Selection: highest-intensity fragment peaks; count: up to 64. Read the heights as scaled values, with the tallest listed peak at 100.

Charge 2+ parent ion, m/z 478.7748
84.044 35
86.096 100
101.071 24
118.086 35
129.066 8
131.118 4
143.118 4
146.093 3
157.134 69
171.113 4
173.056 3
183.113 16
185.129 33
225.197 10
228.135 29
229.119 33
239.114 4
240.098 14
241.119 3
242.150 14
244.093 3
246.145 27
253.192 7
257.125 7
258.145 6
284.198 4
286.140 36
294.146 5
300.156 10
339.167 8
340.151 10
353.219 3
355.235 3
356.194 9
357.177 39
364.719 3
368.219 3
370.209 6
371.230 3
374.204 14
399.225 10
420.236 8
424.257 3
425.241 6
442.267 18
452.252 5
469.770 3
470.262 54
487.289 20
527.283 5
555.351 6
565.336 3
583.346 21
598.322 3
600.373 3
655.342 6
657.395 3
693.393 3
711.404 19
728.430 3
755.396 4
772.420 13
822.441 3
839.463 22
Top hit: ALDGLLQQV [99%]
Modifications: none
Elemental formula: C42H73N11O14
Error: +1.3 ppm
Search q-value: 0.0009
Protein's organism: Homo sapiens
Neutral mass: 955.535 Da
Residues the ladder does not order: A1-L2
Fragment annotation: 118.086 (y1), 246.145 (y2), 374.204 (y3), 487.289 (y4), 600.373 (y5), 657.395 (y6), 772.420 (y7), 185.129 (b2), 300.156 (b3), 357.177 (b4), 470.262 (b5), 583.346 (b6), 711.404 (b7), 839.463 (b8), 228.135 (y2-H2O), 229.119 (y2-NH3), 356.194 (y3-H2O), 755.396 (y7-NH3), 339.167 (b4-H2O), 452.252 (b5-H2O), 565.336 (b6-H2O), 693.393 (b7-H2O), 822.441 (b8-NH3), 157.134 (a2), 442.267 (a5), 555.351 (a6), 469.770 (parent-H2O 2+), 143.118 (internal GL-CO), 171.113 (internal GL), 173.056 (internal DG), 242.150 (internal LQ), 257.125 (internal QQ), 284.198 (internal GLL), 286.140 (internal LDG), 355.235 (internal LLQ), 370.209 (internal LQQ), 399.225 (internal LDGL), 84.044 (imm(Q-NH3)), 86.096 (imm(L/I)), 101.071 (imm(Q))

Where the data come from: The material is from Homo sapiens. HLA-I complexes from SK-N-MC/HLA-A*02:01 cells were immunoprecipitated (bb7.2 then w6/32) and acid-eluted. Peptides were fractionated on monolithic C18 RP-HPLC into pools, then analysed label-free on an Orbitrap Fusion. The sample: run type: fraction series; strain: SK-N-MC expressing HLA-A*02:01; material: cells; health: Ewing sarcoma; treatment: interferon gamma; dose: 100 IU/mL; time: 24 h; extract: HLA class I peptides (bb7.2 immunoprecipitation); fraction: 5. Was there a digestion step? No, the peptides were measured without protease treatment. MS/MS on Orbitrap Fusion, fragmentation by HCD.